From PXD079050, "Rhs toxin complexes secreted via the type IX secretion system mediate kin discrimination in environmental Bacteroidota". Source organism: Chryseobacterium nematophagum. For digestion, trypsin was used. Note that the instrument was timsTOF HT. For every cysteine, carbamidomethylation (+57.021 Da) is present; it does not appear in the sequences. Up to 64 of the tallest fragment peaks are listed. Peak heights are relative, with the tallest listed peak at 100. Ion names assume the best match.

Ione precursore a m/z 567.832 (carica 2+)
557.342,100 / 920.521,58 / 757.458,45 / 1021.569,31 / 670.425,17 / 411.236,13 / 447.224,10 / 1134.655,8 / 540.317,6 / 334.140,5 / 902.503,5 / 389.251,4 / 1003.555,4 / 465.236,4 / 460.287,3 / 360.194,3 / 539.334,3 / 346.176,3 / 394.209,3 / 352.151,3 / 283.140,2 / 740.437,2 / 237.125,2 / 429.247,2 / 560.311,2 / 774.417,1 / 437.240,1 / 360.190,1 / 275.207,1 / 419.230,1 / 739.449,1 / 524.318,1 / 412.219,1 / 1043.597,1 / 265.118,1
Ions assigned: 275.207 = y2, 389.251 = y3, 460.287 = y4, 557.342 = y5, 670.425 = y6, 757.458 = y7, 920.521 = y8, 1021.569 = y9, 465.236 = b4, 540.317 = y5-NH3, 739.449 = y7-H2O, 740.437 = y7-NH3, 902.503 = y8-H2O, 1003.555 = y9-H2O, 360.194 = b3-H2O, 447.224 = b4-H2O, 560.311 = b5-H2O, 437.240 = a4, 1134.655 = precursor, 237.125 = int TY-CO, 265.118 = int TY, 283.140 = int PAN, 334.140 = int TYS-H2O, 352.151 = int TYS, 411.236 = int PANK
Interpretation: ITYSIPANKK (confidence 99%)
Calculated mass: 1133.6445 Da
Intensity explained: 95%
Backbone bonds with an ion: 8 of 9
Precursor neutral mass: 1133.649 Da
Residues the ladder does not order: none